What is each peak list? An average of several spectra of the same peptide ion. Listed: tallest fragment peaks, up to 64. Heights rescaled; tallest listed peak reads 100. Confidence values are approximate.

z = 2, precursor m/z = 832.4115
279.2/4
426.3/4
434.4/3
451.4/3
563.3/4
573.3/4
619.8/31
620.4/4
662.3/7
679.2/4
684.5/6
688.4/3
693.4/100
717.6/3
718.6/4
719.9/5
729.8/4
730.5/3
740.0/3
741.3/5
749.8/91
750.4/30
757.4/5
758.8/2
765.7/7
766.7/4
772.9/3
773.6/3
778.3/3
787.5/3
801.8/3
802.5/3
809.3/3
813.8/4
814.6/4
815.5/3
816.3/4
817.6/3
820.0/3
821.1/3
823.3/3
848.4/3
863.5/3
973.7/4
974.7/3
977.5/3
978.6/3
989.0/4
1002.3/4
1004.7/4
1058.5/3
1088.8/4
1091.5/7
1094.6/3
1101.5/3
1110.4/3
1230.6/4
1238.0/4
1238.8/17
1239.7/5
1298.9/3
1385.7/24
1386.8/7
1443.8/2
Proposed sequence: [iTRAQ8plex]-EEVGEENFFLF (prob. 0.90)
Chemical formula: C71[13C]7H110N15[15N]O24
Bond coverage: 8 of 10
Marked peaks: 279.2 y2 +LF | 426.3 y3 +F | 573.3 y4 +F | 816.3 y6 +EN | 1101.5 y9 +VGE | 1230.6 y10 +E | 563.3 b2 +[iTRAQ8plex]-EE | 662.3 b3 +V | 848.4 b5 +GE | 977.5 b6 +E | 1091.5 b7 +N | 1238.8 b8 +F | 1385.7 b9 +F | 1239.7 b8 isotope | 1386.8 b9 isotope

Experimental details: Origin (species): Arabidopsis thaliana. Which fragmentation method? CID. Low-resolution MS/MS; allow 0.5 m/z on fragment masses.